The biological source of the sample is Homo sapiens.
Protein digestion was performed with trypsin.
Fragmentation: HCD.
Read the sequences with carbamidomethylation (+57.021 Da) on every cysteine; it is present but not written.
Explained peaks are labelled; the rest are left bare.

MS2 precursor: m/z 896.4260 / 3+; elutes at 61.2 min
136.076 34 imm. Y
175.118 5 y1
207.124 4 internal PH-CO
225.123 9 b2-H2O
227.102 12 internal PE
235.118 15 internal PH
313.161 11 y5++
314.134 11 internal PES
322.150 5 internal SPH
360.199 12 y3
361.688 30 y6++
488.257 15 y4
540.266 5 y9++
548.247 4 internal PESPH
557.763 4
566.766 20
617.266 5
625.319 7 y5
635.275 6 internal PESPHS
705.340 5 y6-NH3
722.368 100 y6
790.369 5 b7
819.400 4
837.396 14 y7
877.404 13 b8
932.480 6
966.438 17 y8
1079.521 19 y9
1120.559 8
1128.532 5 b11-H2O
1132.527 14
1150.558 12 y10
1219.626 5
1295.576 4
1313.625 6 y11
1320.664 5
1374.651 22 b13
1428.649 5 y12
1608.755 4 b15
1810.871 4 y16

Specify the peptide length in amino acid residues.
It has 24 residues.

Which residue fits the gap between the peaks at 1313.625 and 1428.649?
They sit 115.024 apart, and that matches aspartate (D) (residue mass 115.027).

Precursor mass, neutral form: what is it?
Neutral mass = 3 × (m/z − 1.00728) = 2686.256 Da.

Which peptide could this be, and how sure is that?
  [Acetyl]-SLPESPHSPATLDYALEDPHQGQR (99%)

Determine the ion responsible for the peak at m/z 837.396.
m/z 837.396 is labelled y7, which refers to the last 7 residues (DPHQGQR), charge 1+.